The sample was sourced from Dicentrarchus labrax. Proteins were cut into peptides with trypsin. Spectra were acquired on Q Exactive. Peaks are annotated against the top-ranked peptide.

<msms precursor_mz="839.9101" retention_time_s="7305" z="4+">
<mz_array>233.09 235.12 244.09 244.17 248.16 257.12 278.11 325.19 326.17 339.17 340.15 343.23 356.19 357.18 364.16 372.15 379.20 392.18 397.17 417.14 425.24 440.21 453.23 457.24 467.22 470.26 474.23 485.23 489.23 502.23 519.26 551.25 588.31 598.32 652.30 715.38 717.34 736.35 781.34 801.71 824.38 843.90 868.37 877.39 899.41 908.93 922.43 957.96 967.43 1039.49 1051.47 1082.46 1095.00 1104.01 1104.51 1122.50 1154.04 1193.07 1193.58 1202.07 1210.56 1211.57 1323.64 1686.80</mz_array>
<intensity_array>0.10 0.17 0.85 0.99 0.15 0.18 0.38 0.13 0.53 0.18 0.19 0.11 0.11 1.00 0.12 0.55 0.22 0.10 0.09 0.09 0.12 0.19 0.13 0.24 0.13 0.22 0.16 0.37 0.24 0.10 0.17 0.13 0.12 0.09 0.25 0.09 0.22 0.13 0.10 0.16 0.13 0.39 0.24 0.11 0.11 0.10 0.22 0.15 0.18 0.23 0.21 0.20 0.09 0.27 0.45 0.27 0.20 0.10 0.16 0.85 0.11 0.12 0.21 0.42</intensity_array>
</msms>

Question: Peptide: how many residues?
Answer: Peptide length = 30 residues.

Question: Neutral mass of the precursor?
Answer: The expression (m/z − 1.00728) × 4 evaluates to 3355.611 Da.

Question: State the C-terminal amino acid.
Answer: Lysine [K].

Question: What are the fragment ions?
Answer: PH internal (235.12), QD internal (244.09), y2 (248.16), b3 (257.12), PVE internal (326.17), QDI internal (357.18), EPH internal (364.16), b4 (372.15), y3 (379.20), VEY internal (392.18), a5 (457.24), b5-H2O (467.22), QDIL internal (470.26), b5 (485.23), PVEY internal (489.23), y5 (551.25), b6 (598.32), y6 (652.30), PVEYVE internal (717.34), y7 (781.34), y21^3 (801.71), b8-NH3 (824.38), y15^2 (843.90), y8 (868.37), y16-H2O^2 (899.41), y17^2 (957.96), y9 (967.43), y18^2 (1039.49), y10 (1082.46), y19-H2O^2 (1095.00), y19^2 (1104.01), y19^2 M+1 (1104.51), y21-H2O^2 (1193.07), y21-H2O^2 M+1 (1193.58), y21^2 (1202.07), y11 (1210.56), y11 M+1 (1211.57), y12 (1323.64), y15 (1686.80)

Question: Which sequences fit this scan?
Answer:
- GAQDILNELPVEYVEPHELKDVSETGDMTK: 99%

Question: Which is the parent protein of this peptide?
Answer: Alpha-aminoadipic semialdehyde synthase, mitochondrial (aass, A0A8C4F600), residues 272 to 301.